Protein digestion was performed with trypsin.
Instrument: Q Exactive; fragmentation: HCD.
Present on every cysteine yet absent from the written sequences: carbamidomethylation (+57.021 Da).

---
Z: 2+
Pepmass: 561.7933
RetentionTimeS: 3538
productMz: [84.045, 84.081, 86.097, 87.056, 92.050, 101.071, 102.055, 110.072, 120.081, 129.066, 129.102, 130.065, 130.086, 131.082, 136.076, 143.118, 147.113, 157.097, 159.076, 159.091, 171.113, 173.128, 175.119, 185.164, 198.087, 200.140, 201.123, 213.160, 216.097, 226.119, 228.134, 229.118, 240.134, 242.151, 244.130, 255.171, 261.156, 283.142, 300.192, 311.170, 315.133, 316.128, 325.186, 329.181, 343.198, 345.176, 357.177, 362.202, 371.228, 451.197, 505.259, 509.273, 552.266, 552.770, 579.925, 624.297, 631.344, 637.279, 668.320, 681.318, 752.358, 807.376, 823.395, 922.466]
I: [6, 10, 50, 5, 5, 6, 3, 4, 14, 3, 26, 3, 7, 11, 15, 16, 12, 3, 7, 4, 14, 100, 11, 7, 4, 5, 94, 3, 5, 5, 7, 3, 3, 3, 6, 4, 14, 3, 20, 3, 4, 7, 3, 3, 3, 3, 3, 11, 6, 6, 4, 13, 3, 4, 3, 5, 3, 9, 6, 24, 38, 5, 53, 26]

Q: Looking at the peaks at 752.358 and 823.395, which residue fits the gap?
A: The spacing comes out at 71.037. That corresponds to alanine (A), residue mass 71.037.

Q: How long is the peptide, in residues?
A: Number of residues: 11.

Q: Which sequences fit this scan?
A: SLVAAGDFTNK, 99%

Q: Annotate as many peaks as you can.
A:
- imm. K-NH3, 84.081
- imm. L/I, 86.097
- imm. N, 87.056
- internal-AG-CO, 101.071
- imm. F, 120.081
- internal-AG, 129.066
- y1-H2O, 129.102
- y1-NH3, 130.086
- internal-VA-CO, 143.118
- y1, 147.113
- internal-VA, 171.113
- a2, 173.128
- internal-LV-CO, 185.164
- internal-TN-H2O, 198.087
- b2, 201.123
- internal-LV, 213.160
- internal-TN, 216.097
- internal-VAA, 242.151
- y2-NH3, 244.130
- y2, 261.156
- b3, 300.192
- y3-NH3, 345.176
- y3, 362.202
- b4, 371.228
- y4, 509.273
- y5, 624.297
- y6, 681.318
- y7, 752.358
- y8, 823.395
- y9, 922.466

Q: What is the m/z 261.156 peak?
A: The peak at m/z 261.156 is assigned to y2, which represents the last 2 residues (NK), charge 1+.